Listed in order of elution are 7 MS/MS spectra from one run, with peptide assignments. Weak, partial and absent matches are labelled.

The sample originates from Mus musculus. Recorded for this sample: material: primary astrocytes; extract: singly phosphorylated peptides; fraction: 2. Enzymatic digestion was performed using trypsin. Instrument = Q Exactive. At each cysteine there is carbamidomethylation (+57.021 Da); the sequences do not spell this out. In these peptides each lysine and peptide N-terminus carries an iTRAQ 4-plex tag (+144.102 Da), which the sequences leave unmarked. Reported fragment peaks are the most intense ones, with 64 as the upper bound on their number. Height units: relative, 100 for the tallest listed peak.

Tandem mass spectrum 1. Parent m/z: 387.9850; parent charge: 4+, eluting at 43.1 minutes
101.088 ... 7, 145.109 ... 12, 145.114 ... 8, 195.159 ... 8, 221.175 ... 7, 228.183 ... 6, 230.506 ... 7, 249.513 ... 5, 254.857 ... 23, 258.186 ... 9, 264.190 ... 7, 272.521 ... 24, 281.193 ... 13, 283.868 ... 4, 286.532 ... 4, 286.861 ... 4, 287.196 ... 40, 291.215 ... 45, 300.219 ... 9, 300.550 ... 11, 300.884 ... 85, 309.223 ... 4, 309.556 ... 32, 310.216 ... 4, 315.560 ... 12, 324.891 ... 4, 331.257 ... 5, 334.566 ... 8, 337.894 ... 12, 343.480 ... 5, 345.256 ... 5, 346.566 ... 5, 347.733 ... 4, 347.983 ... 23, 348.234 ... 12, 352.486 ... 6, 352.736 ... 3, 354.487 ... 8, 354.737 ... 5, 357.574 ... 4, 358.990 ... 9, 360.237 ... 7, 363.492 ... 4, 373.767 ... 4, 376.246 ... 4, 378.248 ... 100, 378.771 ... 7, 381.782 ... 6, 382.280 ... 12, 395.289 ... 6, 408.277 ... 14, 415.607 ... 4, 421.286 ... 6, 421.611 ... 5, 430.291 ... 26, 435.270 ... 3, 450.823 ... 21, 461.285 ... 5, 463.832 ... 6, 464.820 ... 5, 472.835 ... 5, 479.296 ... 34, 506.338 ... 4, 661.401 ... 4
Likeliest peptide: KKTS(+79.97)LTSK
Assignment confidence: 85%
Competing matches: KKT(+79.97)SLTSK - 10%
Modifications: phosphorylation on S4; Elemental formula: C54[13C]12H122N15[15N]4O20P; Explained intensity: 32%
Assignments for the first candidate: y1 +K at 291.215, y2 +S at 378.248, y3 +T at 479.296, b2^2 +KK at 345.256, b2^3 at 230.506, b3^3 +T at 264.190, y2-H2O at 360.237, y3-H2O at 461.285, y5-H3PO4 at 661.401, b4-H3PO4^2 at 430.291, prec-H3PO4^4 at 363.492, whole tag at 145.109

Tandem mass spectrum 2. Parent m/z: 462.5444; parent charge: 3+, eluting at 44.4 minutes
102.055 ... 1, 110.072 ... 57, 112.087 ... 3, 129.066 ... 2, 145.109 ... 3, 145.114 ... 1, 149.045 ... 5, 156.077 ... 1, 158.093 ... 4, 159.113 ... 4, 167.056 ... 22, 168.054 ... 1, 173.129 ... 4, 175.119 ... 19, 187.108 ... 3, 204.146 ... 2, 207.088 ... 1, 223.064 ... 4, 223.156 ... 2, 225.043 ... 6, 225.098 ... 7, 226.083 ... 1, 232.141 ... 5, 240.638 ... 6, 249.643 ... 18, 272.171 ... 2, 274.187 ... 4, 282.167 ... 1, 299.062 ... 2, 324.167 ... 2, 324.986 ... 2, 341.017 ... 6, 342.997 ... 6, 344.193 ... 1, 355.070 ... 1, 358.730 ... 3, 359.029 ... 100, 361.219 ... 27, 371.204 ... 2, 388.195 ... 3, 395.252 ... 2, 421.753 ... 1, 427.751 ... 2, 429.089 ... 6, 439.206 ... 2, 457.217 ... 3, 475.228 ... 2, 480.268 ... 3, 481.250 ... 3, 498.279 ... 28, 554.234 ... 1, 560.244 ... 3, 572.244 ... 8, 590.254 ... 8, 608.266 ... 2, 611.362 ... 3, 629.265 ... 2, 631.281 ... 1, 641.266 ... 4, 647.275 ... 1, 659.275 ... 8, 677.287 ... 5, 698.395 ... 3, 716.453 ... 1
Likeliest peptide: SS(+79.97)SSDSIHSVR
Assignment confidence: 35%
Competing matches: SSS(+79.97)SDSIHSVR - 35%; SSSS(+79.97)DSIHSVR - 20%; SSSSDS(+79.97)IHSVR - 5%
Organism: Mus musculus
Assignments for the first candidate: y1 +R at 175.119, y2 +V at 274.187, y3 +S at 361.219, y4 +H at 498.279, y4^2 at 249.643, y5 +I at 611.362, y6 +S at 698.395, b1 +S at 232.141, y1-NH3 at 158.093, y3-NH3 at 344.193, y4-H2O at 480.268, y4-NH3 at 481.250, y4-H2O^2 at 240.638, b3-H3PO4 at 388.195, b4-H3PO4 at 475.228, b5-H3PO4 at 590.254, b6-H3PO4 at 677.287, a1 at 204.146, int SV-CO at 159.113, int SV at 187.108, int HS-H2O at 207.088, int HS at 225.098, int HSV at 324.167, imm. H at 110.072, imm. R-NH3 at 112.087, whole tag at 145.109

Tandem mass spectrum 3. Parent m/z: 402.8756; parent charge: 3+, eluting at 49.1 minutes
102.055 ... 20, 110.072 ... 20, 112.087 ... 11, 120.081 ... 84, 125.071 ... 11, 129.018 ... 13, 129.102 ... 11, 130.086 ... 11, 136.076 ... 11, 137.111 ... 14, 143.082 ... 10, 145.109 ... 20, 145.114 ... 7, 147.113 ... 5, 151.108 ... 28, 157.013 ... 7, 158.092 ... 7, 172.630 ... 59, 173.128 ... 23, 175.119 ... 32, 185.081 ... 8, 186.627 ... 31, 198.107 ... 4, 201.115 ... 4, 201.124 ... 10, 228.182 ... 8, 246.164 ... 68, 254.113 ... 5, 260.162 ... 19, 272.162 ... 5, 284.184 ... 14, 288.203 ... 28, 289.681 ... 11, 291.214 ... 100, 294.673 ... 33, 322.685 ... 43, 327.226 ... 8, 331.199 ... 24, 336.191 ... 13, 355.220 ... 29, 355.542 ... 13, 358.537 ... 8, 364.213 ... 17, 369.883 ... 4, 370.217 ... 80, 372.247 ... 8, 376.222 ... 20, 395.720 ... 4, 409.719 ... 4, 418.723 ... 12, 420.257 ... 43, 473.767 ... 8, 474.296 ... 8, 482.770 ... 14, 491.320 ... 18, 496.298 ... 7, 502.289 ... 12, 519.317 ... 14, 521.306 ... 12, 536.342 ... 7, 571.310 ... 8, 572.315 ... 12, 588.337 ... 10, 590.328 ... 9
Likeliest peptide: RAFS(+79.97)TEK
Assignment confidence: 99%
Modifications: phosphorylation on S4; Elemental formula: C44[13C]6H84N13[15N]2O17P; Explained intensity: 48%; Organism: Mus musculus
Assignments: y1 +K at 291.214, y2 +E at 420.257, y3 +T at 521.306, b1^2 +R at 151.108, b2 +A at 372.247, b2^2 at 186.627, b3 +F at 519.317, b3^2 at 260.162, y4-H3PO4 at 590.328, b2-NH3 at 355.220, b3-NH3 at 502.289, b4-H3PO4 at 588.337, b4-H3PO4^2 at 294.673, b6-H3PO4^2 at 409.719, a3 at 491.320, prec-H3PO4^3 at 370.217, imm. E at 102.055, imm. R-NH3 at 112.087, imm. F at 120.081, whole tag at 145.109

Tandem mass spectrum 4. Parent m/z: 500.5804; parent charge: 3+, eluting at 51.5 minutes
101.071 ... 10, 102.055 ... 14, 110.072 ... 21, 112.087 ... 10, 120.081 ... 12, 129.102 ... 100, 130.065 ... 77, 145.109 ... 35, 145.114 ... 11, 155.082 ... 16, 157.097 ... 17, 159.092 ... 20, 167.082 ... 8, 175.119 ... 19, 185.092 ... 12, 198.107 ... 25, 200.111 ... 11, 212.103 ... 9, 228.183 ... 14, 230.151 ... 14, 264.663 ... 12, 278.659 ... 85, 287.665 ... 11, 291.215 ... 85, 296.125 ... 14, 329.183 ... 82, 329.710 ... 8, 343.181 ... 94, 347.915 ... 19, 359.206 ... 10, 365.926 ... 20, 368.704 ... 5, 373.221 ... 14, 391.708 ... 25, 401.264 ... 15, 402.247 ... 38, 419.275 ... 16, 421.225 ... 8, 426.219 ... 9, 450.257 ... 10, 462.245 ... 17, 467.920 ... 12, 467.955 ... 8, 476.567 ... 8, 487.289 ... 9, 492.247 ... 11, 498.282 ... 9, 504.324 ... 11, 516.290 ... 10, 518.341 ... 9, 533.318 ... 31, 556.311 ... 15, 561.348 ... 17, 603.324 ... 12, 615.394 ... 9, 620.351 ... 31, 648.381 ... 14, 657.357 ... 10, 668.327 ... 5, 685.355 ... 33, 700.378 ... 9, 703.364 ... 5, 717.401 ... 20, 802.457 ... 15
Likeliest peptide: RWS(+79.97)EPSNQK
Assignment confidence: 99%
Modifications: phosphorylation on S3; Elemental formula: C56[13C]6H99N18[15N]2O21P; Explained intensity: 50%; Organism: Mus musculus
Assignments: y1 +K at 291.215, y2 +Q at 419.275, y3 +N at 533.318, y4 +S at 620.351, y5 +P at 717.401, y5^2 at 359.206, b2 +RW at 487.289, y2-H2O at 401.264, y2-NH3 at 402.247, y3-NH3 at 516.290, y4-NH3 at 603.324, y5-NH3 at 700.378, b3-H3PO4 at 556.311, b3-H3PO4^2 at 278.659, b4-H3PO4 at 685.355, b4-H3PO4^2 at 343.181, b5-H3PO4^2 at 391.708, b7-H3PO4^2 at 492.247, prec-H3PO4^3 at 467.920, int PS-CO at 157.097, int PS-H2O at 167.082, int PS at 185.092, imm. Q at 101.071, imm. E at 102.055, imm. R-NH3 at 112.087, imm. W at 159.092, whole tag at 145.109

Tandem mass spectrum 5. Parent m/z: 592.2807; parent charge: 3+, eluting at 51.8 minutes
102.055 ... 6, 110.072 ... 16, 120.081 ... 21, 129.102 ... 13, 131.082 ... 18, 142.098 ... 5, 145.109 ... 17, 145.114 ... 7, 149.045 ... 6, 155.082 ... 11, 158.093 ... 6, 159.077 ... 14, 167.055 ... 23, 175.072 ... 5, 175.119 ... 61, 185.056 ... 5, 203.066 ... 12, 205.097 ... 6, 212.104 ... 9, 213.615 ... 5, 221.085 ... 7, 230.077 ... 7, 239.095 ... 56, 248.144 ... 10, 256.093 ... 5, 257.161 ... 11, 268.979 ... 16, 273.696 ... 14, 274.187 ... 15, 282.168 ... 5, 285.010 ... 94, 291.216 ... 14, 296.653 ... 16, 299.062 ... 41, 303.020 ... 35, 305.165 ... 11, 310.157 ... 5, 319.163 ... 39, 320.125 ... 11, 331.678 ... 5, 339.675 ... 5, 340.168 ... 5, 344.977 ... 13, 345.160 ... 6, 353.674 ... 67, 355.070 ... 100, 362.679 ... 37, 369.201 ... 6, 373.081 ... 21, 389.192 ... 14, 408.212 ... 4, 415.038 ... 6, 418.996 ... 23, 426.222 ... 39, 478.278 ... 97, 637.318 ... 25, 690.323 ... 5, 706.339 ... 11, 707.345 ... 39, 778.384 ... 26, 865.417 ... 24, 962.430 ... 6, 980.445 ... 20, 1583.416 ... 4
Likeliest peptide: HSGPNSADSANDGFVR
Assignment confidence: 99%
Modifications: only the fixed ones; Elemental formula: C70[13C]3H111N24[15N]O27; Explained intensity: 56%; Organism: Mus musculus
Assignments: y1 +R at 175.119, y2 +V at 274.187, y4 +GF at 478.278, y6 +ND at 707.345, y7 +A at 778.384, y8 +S at 865.417, y9 +D at 980.445, b1 +H at 282.168, b2 +S at 369.201, b3 +G at 426.222, b3^2 at 213.615, b5 +PN at 637.318, b5^2 at 319.163, b6^2 +S at 362.679, y1-NH3 at 158.093, y2-NH3 at 257.161, y6-NH3 at 690.323, y9-H2O at 962.430, b3-H2O at 408.212, b5-H2O^2 at 310.157, b6-H2O at 706.339, b6-H2O^2 at 353.674, b7-H2O^2 at 389.192, int SA-CO at 131.082, int GP at 155.082, int SA at 159.077, int DS-CO at 175.072, int DS-H2O at 185.056, int DS at 203.066, int GF at 205.097, int PN at 212.104, int ND at 230.077, int DGF at 320.125, imm. H at 110.072, imm. F at 120.081, whole tag at 145.109

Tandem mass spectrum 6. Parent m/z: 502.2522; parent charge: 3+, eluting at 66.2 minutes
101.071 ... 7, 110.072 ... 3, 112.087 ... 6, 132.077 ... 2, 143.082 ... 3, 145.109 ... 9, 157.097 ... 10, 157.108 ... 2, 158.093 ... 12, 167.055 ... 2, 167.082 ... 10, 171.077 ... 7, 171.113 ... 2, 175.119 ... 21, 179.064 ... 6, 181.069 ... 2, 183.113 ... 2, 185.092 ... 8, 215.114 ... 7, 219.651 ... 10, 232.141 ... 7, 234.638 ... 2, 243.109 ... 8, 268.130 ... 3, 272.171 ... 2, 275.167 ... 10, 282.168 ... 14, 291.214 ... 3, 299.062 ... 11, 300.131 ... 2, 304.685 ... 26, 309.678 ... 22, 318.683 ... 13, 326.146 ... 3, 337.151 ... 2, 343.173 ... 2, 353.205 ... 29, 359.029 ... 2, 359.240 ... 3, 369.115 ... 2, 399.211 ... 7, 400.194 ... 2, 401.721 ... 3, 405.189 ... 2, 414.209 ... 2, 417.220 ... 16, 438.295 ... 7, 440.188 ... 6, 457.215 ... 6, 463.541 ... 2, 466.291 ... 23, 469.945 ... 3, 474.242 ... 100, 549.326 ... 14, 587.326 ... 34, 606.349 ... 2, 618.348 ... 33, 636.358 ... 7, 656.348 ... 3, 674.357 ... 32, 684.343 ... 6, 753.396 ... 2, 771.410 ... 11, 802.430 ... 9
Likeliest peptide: HALT(+79.97)SPSLGGQGR
Assignment confidence: 55%
Competing matches: HALTS(+79.97)PSLGGQGR - 45%
Organism: Mus musculus
Assignments for the first candidate: y1 +R at 175.119, y2 +G at 232.141, y4 +GQ at 417.220, y5 +G at 474.242, y6 +L at 587.326, y7 +S at 674.357, y8 +P at 771.410, b1 +H at 282.168, b2 +A at 353.205, b3 +L at 466.291, y1-H2O at 157.108, y1-NH3 at 158.093, y2-NH3 at 215.114, y3-NH3 at 343.173, y4-H2O at 399.211, y4-NH3 at 400.194, y5-NH3 at 457.215, y7-H2O at 656.348, y8-H2O at 753.396, b4-H3PO4 at 549.326, b4-H3PO4^2 at 275.167, b5-H3PO4 at 636.358, b5-H3PO4^2 at 318.683, a3 at 438.295, int SP-CO at 157.097, int SP-H2O at 167.082, int LG at 171.113, int SP at 185.092, int GGQ at 243.109, int GGQG at 300.131, imm. Q at 101.071, imm. H at 110.072, imm. R-NH3 at 112.087, whole tag at 145.109

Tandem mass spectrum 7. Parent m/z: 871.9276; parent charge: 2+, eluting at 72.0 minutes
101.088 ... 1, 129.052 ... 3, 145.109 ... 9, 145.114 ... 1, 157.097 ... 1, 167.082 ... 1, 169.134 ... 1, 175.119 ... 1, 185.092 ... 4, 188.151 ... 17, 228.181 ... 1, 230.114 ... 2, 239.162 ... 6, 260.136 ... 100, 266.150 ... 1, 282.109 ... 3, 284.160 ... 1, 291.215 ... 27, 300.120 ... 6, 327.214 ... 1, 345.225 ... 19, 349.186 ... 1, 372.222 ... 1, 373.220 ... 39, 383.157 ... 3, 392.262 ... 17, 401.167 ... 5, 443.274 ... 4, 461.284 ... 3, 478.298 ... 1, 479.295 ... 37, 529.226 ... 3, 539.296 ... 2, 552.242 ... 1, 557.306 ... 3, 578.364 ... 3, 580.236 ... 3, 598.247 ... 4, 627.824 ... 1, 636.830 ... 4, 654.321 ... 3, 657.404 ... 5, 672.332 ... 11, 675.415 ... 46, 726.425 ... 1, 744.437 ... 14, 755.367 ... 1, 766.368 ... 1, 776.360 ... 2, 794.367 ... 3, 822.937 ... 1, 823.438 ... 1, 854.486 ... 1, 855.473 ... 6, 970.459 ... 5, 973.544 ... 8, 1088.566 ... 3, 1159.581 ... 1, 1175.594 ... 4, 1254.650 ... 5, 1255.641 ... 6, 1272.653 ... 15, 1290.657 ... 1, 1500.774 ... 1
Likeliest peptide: DIPSDTQS(+79.97)PVSTK
Assignment confidence: 75%
Competing matches: DIPSDT(+79.97)QSPVSTK - 25%
Organism: Mus musculus
Assignments for the first candidate: y1 +K at 291.215, y2 +T at 392.262, y3 +S at 479.295, y4 +V at 578.364, y5 +P at 675.415, b1 +D at 260.136, b2 +I at 373.220, b4 +PS at 557.306, b5 +D at 672.332, y3-H2O at 461.284, y5-H2O at 657.404, y6-H3PO4 at 744.437, y8-H3PO4 at 973.544, y9-H3PO4 at 1088.566, y10-H3PO4 at 1175.594, y11-H3PO4 at 1272.653, y11-H3PO4^2 at 636.830, b4-H2O at 539.296, b5-H2O at 654.321, b6-H2O at 755.367, a2 at 345.225, prec-H3PO4^2 at 822.937, int PS-CO at 157.097, int PS-H2O at 167.082, int PS at 185.092, int TQ at 230.114, int PVS-H2O at 266.150, int PSD-H2O at 282.109, int PVS at 284.160, int PSD at 300.120, int PSDT at 401.167, int PSDTQ at 529.226, whole tag at 145.109, prec-H3PO4^2 13C at 823.438